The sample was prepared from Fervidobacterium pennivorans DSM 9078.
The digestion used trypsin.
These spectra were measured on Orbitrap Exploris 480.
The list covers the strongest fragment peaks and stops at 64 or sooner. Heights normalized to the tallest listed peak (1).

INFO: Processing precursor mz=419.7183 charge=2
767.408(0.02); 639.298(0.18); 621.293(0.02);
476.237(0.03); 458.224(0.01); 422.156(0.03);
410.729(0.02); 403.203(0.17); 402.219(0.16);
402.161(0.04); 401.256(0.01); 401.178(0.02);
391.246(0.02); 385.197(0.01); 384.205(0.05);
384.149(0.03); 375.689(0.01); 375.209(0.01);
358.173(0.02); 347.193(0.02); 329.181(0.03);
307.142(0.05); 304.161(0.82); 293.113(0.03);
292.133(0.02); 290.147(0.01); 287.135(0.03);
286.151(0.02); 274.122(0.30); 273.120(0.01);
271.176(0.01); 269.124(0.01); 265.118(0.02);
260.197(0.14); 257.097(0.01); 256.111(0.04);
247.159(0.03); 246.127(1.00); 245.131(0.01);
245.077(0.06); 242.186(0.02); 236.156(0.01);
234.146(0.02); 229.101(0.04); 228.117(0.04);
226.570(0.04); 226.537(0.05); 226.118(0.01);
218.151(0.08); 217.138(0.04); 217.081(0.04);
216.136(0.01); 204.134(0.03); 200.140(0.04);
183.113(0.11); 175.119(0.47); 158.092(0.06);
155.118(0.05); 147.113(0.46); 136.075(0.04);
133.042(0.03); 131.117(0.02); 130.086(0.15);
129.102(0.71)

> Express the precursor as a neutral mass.
Using (m/z − 1.00728) × 2, the mass is 837.422 Da.

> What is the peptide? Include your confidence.
1. AKYEEAK (near certain)

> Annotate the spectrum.
129.102 y1-H2O, 147.113 y1, 639.298 y5, 130.086 y1-NH3, 183.113 b2-NH3, 218.151 y2, 384.205 y6++, 200.140 b2, 136.075 imm(Y), 422.156 int. YEE, 476.237 y4, 329.181 y3-H2O, 347.193 y3, 767.408 y6, 621.293 b5, 375.689 y6-NH3++, 458.224 y4-H2O

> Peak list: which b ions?
b2 and b5.

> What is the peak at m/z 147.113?
At m/z 147.113 the ion is y1, which denotes the last residue (K), charge 1+.